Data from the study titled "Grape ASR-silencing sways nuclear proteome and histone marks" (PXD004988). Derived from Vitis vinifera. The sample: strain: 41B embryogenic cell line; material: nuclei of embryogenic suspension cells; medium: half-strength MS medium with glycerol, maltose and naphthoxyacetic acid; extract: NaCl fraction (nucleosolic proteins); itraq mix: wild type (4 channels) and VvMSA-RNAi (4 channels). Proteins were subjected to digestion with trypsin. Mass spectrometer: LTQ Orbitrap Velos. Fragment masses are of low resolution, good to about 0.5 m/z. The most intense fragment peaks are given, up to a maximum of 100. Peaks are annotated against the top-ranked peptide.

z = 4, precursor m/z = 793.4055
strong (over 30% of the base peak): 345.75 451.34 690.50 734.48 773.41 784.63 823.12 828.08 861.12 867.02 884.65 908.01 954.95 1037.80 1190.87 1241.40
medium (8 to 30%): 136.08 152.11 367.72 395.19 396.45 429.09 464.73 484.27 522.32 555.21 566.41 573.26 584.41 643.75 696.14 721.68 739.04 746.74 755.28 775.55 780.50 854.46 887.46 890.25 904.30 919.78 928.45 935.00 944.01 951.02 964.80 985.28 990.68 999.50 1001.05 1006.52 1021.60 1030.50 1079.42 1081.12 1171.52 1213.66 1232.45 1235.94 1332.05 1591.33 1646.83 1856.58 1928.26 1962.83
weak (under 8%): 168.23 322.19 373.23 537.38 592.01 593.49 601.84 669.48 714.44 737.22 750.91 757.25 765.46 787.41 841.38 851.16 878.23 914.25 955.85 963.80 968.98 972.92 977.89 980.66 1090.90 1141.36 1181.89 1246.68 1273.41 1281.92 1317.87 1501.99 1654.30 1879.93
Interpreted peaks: 451.34 -> y1 +K[+304.2054], 522.32 -> y2 +A, 593.49 -> y3 +A, 690.50 -> y4 +P, 345.75 -> y4 2+, 396.45 -> y5 2+ +T, 823.12 -> y14 2+, 887.46 -> y15 2+ +E, 592.01 -> y15 3+, 944.01 -> y16 2+ +I, 1001.05 -> y17 2+ +I, 867.02 -> y23 3+, 914.25 -> y25 3+ +AA, 573.26 -> b6, 1171.52 -> b12, 1090.90 -> b22 2+, 1190.87 -> b24 2+ +EA, 1241.40 -> b25 2+ +T, 484.27 -> b5-H2O, 555.21 -> b6-H2O, 773.41 -> y13 2+ or y5-H2O
Peptide call: EATEAAPTAAEEIIEVTSAASHEATPAAK[+304.2054]
Estimated confidence: 0.99
Not ruled out: none in contention
PTMs: an iTRAQ 8-plex tag on K29
Intensity explained: 36%
Measured neutral mass: 3169.593 Da